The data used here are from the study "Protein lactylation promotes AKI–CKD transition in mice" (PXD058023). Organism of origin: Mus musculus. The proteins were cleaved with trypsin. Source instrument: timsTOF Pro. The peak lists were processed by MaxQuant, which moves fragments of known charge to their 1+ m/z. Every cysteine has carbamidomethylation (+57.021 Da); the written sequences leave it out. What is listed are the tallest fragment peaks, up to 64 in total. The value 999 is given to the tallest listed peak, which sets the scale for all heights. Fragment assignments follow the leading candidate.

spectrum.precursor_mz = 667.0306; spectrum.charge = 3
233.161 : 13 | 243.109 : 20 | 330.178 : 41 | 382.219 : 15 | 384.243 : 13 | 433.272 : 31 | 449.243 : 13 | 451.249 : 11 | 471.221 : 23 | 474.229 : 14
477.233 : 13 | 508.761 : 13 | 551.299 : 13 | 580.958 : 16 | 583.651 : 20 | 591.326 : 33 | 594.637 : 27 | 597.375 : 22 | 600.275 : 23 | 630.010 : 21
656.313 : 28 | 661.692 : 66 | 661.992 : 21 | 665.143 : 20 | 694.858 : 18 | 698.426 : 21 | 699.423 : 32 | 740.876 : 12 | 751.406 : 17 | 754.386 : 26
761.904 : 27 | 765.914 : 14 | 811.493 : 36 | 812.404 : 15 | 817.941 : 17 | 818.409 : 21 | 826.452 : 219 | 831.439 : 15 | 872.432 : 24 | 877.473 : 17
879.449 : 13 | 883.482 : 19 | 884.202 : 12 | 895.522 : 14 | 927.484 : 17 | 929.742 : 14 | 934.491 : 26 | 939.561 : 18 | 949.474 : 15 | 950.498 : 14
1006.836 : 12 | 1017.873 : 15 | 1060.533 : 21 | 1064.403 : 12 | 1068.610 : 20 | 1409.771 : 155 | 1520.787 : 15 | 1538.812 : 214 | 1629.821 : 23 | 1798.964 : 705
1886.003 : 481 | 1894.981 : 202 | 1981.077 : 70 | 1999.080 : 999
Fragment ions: y4 597.38 | y5 +T 698.43 | y6 +L 811.49 | y7 +Q 939.56 | y8 +E 1068.61 | y11 +NNL 1409.77 | y12 +E 1538.81 | y13++ +L 826.45 | y14 +F 1798.96 | y15 +S 1886.00 | b7 818.41 | b9 +LE 1060.53 | y12-H2O 1520.79 | y13-NH3++ 817.94 | y15-H2O++ 934.49 | b3-H2O 330.18 | precursor 1999.08 | internal LENN 471.22 | internal SFLE 477.23
Call: ISFLENNLEQLTK(+86.04)VHK
Chance of being right: 85%
Other possibilities: other - 15%
Molecular formula: C90H147N23O28
Calculated monoisotopic mass: 1998.0786 Da
Precursor mass error: -4.3 ppm
Matched intensity: 74%
Backbone bonds with an ion: 11 of 15
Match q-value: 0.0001
Stretches of unproven order: K13-K16